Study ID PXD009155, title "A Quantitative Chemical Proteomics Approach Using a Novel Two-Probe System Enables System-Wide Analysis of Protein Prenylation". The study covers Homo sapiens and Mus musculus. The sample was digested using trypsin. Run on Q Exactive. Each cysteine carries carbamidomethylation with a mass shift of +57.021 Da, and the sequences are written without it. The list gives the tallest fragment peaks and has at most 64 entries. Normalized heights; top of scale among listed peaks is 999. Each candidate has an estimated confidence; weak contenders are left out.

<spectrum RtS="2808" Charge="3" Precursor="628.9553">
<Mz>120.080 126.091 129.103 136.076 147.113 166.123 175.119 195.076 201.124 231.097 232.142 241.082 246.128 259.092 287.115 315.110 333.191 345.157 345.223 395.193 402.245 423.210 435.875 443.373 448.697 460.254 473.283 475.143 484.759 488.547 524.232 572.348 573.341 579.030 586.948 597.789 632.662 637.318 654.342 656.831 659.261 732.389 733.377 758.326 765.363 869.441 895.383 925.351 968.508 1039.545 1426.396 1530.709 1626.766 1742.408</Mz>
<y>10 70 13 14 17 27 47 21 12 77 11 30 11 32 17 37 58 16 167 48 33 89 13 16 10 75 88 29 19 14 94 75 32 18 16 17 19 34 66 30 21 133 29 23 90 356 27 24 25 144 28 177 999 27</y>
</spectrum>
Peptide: EEPGCCIAVHCVAGLGR (confidence 0.99)
Modifications: only the fixed ones
Molecular formula: C76H125N25O25S3
Monoisotopic mass: 1883.8441 Da
Mass error: +0.0 ppm
Matched intensity: 68%
Backbone bonds with an ion: 13 of 16
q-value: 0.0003
Order not shown by the fragments: G4-C5, C6-I7
Fragment assignments: y1 (175.12) | a2 (231.10) | y2 (232.14) | b2-H2O (241.08) | b2 (259.09) | internal PGC (315.11) | internal CIA (345.16) | y3 (345.22) | y4 (402.25) | y5 (473.28) | internal PGCC (475.14) | y9 2+ (484.76) | y6 (572.35) | y12 2+ (656.83) | internal PGCCIA (659.26) | y7 (732.39) | y14 2+ (765.36) | y8 (869.44) | y9 (968.51) | y10 (1039.55) | y15 (1626.77)